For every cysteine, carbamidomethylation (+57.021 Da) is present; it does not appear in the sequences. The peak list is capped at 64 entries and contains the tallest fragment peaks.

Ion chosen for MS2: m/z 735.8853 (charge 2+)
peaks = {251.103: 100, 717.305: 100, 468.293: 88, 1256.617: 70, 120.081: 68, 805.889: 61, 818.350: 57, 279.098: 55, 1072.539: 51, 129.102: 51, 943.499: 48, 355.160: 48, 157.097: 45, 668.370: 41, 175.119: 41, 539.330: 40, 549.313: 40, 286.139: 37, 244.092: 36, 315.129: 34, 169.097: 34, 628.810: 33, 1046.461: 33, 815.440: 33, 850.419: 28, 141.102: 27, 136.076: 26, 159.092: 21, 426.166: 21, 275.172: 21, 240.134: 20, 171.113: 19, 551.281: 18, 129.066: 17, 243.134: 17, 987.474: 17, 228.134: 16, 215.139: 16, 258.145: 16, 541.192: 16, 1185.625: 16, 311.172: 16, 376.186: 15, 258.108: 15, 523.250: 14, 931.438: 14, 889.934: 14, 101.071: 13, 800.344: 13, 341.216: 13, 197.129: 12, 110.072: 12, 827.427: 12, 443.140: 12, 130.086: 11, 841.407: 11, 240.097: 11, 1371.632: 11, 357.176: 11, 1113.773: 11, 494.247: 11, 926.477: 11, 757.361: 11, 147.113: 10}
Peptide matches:
* GVELEQFEAPPVR, 99%
Mass error: +3.1 ppm | Intensity explained: 32% | Protein match: Putative transport protein Rv1101c (Rv1101c, P9WFM3) | Residues: 351-363 | Observed mass: 1469.756 Da
Explained peaks:
immonium Q	101.071
immonium F	120.081
a2	129.102
b2	157.097
y1	175.119
a3	258.145
b3	286.139
y4	468.293
y5	539.330
y6	668.370
y7	815.440
y8-NH3	926.477
y8	943.499
y9	1072.539
y10	1185.625
Likely co-fragmented peptide: DYFDLTPDDDQK/2 at m/z 736.32, with y1 147.113, y2 275.172, b2 279.098, b3 426.166, b4 541.192, y6 717.305, y7 818.350, y8 931.438, y9 1046.461

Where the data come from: Species in the dataset: Homo sapiens and Mycobacterium tuberculosis H37Rv. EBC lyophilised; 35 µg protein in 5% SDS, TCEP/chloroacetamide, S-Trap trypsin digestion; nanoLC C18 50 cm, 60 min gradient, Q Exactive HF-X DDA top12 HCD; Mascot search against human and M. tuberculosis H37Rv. Recorded for this sample: material: exhaled breath condensate; extract: total protein, trypsin digest. Digest: trypsin. The instrument used was Q Exactive HF-X.